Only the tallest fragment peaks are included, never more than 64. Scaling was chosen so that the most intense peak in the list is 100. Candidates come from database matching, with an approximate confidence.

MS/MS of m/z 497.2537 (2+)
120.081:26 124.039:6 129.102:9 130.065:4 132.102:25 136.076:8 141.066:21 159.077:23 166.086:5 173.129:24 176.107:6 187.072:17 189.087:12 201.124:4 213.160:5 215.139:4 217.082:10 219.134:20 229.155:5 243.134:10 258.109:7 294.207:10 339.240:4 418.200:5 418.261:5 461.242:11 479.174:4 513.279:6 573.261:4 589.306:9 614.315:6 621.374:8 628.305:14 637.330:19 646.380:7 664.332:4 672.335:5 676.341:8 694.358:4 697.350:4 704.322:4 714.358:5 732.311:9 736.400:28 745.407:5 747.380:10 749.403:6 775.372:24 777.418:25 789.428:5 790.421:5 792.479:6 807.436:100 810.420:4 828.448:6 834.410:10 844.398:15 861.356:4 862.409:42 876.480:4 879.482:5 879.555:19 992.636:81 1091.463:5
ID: GEAVRDFSL, probability 99%
Mods: none
Chemical formula: C43H68N12O15
Cleavages seen: 7 of 8
Protein: Transient receptor potential cation channel subfamily M member 2 (TRPM2, O94759)
Neutral mass: 992.493 Da
Stretches of unproven order: G1-E2
Labelled peaks:
120.081 26 imm. F
124.039 6 unknown
129.102 9 unknown
130.065 4 unknown
132.102 25 y1
136.076 8 unknown
141.066 21 unknown
159.077 23 a2
166.086 5 unknown
173.129 24 unknown
176.107 6 unknown
187.072 17 b2
189.087 12 unknown
201.124 4 y2-H2O
213.160 5 unknown
215.139 4 unknown
217.082 10 unknown
219.134 20 y2
229.155 5 unknown
243.134 10 unknown
258.109 7 b3
294.207 10 unknown
339.240 4 unknown
418.200 5 unknown
418.261 5 unknown
461.242 11 unknown
479.174 4 unknown
513.279 6 b5
573.261 4 unknown
589.306 9 unknown
614.315 6 unknown
621.374 8 unknown
628.305 14 b6
637.330 19 y5
646.380 7 unknown
664.332 4 unknown
672.335 5 unknown
676.341 8 unknown
694.358 4 unknown
697.350 4 unknown
704.322 4 unknown
714.358 5 unknown
732.311 9 unknown
736.400 28 y6
745.407 5 unknown
747.380 10 a7
749.403 6 unknown
775.372 24 b7
777.418 25 unknown
789.428 5 y7-H2O
790.421 5 unknown
792.479 6 unknown
807.436 100 y7
810.420 4 unknown
828.448 6 unknown
834.410 10 a8
844.398 15 b8-H2O
861.356 4 unknown
862.409 42 b8
876.480 4 unknown
879.482 5 unknown
879.555 19 unknown
992.636 81 unknown
1091.463 5 unknown

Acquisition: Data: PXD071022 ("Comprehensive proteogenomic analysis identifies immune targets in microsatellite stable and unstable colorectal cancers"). The sample was prepared from Homo sapiens. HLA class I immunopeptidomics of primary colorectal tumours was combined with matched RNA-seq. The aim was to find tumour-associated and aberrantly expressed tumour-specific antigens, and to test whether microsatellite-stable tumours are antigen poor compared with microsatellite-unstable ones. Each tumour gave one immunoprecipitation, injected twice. Experimental condition: material: primary tumor tissue (colon); clinical group: colorectal adenocarcinoma; extract: HLA class I peptides (W6/32 immunoprecipitation). No protease was added before measurement. What were the spectra measured on? Orbitrap Ascend.